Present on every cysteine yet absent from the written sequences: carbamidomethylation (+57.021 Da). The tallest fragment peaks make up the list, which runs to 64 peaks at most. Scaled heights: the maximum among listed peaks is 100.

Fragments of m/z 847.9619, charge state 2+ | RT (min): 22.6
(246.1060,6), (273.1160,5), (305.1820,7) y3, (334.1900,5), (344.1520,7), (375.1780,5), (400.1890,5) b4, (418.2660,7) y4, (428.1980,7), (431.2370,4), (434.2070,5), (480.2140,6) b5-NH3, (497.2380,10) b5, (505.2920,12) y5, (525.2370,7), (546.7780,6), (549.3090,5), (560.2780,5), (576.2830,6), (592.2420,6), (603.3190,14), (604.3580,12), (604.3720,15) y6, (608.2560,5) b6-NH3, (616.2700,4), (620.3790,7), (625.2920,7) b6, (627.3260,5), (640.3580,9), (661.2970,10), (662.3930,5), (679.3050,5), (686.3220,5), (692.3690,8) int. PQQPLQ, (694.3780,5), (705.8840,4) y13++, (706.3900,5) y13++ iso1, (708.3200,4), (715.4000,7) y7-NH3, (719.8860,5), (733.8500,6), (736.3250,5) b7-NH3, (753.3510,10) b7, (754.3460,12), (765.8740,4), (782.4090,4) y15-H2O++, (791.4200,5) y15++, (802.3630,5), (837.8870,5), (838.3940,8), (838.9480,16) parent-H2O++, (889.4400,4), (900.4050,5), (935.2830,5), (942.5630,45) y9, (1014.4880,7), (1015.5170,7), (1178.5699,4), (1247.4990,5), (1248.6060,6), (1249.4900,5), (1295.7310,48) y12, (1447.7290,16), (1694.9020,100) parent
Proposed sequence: LGNDPQQPLQVSIASK - secure, 99%
Modified residues: none | Theoretical neutral mass: 1693.8999 Da | Precursor mass error: +5.5 ppm | Bonds covered: 10 of 15 | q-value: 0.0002 | Source protein: non-specific serine/threonine protein kinase (LOC104238818, A0A1U7XPP7) | Residues: 262-277 | Residues whose order the peaks leave open: G2-N3, P8-Q10, A14-K16

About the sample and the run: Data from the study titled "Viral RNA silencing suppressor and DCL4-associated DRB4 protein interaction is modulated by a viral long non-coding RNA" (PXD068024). Sample origin: Nicotiana benthamiana. The sample: material: leaf; treatment: TurboID-EYFP-p14 (bait); extract: streptavidin enrichment of biotinylated proteins; dose: 200 µM biotin; time: 40 h post-infiltration plus 6 h biotin; method: timsTOF Pro 2, DDA. Enzyme used for proteolysis: trypsin.